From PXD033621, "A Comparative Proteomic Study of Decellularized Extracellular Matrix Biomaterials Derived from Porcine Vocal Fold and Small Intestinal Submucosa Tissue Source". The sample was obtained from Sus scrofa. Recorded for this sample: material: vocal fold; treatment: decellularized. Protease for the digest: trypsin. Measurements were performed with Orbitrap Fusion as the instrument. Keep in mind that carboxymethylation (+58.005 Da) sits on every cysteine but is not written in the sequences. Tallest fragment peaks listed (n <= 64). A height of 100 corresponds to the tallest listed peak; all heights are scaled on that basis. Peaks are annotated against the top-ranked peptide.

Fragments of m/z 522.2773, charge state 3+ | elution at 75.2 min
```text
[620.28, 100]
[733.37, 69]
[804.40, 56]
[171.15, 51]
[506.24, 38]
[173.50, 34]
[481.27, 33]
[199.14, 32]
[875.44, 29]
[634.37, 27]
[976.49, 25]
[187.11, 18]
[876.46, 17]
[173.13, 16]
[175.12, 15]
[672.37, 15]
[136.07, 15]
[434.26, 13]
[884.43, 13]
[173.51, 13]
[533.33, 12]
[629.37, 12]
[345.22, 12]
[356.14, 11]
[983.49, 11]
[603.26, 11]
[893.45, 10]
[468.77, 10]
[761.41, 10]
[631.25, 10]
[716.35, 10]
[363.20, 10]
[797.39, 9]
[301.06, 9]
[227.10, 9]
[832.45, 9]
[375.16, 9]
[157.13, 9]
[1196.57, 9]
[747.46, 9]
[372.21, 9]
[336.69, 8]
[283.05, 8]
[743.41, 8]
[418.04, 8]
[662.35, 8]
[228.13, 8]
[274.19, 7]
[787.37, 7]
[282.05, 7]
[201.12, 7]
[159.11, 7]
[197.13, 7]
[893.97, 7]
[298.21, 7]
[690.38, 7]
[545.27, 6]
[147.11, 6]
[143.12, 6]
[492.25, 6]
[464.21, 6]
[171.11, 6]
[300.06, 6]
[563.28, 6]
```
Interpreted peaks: 175.12 [y1 +R]; 274.19 [y2 +V]; 345.22 [y3 +A]; 506.24 [y4 +C]; 620.28 [y5 +N]; 733.37 [y6 +L]; 804.40 [y7 +A]; 875.44 [y8 +A]; 976.49 [y9 +T]; 1196.57 [y11 +GY]; 199.14 [b2 +VV]; 298.21 [b3 +V]; 690.38 [b7]; 761.41 [b8 +A]; 832.45 [b9 +A]; 603.26 [y5-NH3]; 787.37 [y7-NH3]; 672.37 [b7-H2O]; 743.41 [b8-H2O]; 171.15 [a2]; 143.12 [internal-VA-CO]; 171.11 [internal-VA]; 228.13 [internal-LN]; 136.07 [Y immonium]
Possible identities:
1. VVVAGYTAALNCAVR: high, 99%
Molecular formula: C68H113N19O21S
Error: +1.4 ppm
Cleavages seen: 12 of 14
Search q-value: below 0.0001
Precursor neutral mass: 1563.810 Da